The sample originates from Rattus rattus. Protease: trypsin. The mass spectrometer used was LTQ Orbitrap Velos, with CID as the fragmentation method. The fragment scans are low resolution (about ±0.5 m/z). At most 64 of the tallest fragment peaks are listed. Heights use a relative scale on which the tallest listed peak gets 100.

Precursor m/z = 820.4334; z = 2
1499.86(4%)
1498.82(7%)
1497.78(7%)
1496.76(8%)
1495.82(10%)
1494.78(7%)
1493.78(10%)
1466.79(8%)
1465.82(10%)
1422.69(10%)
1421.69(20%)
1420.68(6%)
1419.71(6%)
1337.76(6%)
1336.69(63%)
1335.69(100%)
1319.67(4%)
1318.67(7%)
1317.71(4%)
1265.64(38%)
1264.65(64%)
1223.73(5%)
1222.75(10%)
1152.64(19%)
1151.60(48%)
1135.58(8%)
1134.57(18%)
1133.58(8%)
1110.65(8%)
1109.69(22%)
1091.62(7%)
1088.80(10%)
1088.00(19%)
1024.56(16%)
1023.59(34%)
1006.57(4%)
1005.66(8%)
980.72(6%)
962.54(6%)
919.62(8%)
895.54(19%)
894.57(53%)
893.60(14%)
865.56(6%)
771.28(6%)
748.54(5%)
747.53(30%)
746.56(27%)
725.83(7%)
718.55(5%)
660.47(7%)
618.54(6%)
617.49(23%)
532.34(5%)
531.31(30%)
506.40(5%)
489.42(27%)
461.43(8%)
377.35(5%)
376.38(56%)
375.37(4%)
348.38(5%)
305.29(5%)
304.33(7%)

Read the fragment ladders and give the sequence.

Precursor (2+) at m/z 820.4334: neutral mass 1638.852 Da.

Stepping through the y ions from the C-terminus, beginning from water plus a proton (19.018):
y2 304.33: +285.31 = a gap that fits E + R, or V + W (order open)
y4 531.31: +226.98 = a gap that fits A + R, or L/I + N, or Q + V (order open)
y5 660.47: +129.16 = E
y6 747.53: +87.06 = S
y7 894.57: +147.04 = F
y8 1023.59: +129.02 = E
y9 1151.60: +128.01 = Q
y10 1264.65: +113.05 = L/I
Step from the last y ion to MH+: 375.21 = A with the terminal +304.21

b ions, from the N-terminus, starting at a proton (1.007):
b1 376.38: +375.37 = A with the terminal +304.21
b2 489.42: +113.04 = L/I
b3 617.49: +128.07 = Q
b4 746.56: +129.07 = E
b5 893.60: +147.04 = F
b6 980.72: +87.12 = S
b7 1109.69: +128.97 = E
b8 1222.75: +113.06 = L/I
b10 1465.82: +243.07 = a gap that fits D + Q, or E + N, or G + W, or R + S (order open)
Remainder from the last b ion to MH+ minus water: 156.03 = R

Joining the ladders at b 1222.75 and y 304.33: 113.79 = N
Joining the ladders at b 1465.82 and y 304.33: 129.28 = E

Peptide match [+304.2054]-ALQEFSELNER; calc. mass 1638.852 Da. The ladders do not distinguish L from I.

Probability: 99%
Annotated peaks:
- y(10), 1264.65
- b(1), 376.38
- y(7), 894.57
- y(9), 1151.60
- y(10) isotope, 1265.64
- y(8), 1023.59
- y(4), 531.31
- y(6), 747.53
- b(4), 746.56
- b(2), 489.42
- b(3), 617.49
- b(7), 1109.69
- y(7) isotope, 895.54
- y(9) isotope, 1152.64
- y(9)-NH3, 1134.57
- y(8) isotope, 1024.56
- b(5), 893.60
- b(8), 1222.75
- b(10), 1465.82
- a(2), 461.43
- b(7) isotope, 1110.65
- y(9)-NH3 isotope, 1135.58
- y(9)-H2O, 1133.58
- b(10) isotope, 1466.79
- y(8)-H2O, 1005.66
- y(2), 304.33
- b(7)-H2O, 1091.62
- y(5), 660.47
- b(3) isotope, 618.54
- a(5), 865.56
- b(6), 980.72
- b(6)-H2O, 962.54
- y(4) isotope, 532.34
- y(6) isotope, 748.54
- b(1) isotope, 377.35
- a(1), 348.38
- b(8) isotope, 1223.73
- a(4), 718.55